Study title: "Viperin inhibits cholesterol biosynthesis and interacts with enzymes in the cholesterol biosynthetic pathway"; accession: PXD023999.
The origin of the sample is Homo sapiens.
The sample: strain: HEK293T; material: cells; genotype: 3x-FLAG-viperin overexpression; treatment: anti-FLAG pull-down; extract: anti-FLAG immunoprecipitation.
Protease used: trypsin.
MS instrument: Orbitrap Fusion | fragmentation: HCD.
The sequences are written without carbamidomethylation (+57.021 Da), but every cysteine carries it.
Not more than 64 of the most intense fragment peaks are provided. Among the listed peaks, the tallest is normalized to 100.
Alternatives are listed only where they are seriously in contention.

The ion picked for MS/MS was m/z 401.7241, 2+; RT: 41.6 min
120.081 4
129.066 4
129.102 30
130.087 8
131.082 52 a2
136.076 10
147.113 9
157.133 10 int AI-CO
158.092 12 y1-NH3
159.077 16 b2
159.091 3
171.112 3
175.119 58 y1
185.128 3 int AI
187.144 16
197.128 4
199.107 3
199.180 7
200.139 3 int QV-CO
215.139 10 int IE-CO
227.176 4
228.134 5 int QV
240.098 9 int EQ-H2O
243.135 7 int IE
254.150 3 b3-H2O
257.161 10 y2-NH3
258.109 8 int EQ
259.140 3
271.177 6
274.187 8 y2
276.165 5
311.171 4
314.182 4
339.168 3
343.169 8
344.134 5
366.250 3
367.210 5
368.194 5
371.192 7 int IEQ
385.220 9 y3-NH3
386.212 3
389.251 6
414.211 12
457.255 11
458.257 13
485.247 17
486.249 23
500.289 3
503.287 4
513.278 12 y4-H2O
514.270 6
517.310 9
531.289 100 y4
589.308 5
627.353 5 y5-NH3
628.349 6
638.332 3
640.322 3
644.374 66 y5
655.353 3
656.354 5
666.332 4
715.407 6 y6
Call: SAIEQVR
How sure: very high
Error: -1.0 ppm
Matched intensity: 59%
Cleavages seen: 5 of 6
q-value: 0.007
Protein's organism: Homo sapiens
Precursor neutral mass: 801.434 Da
Stretches of unproven order: E4-Q5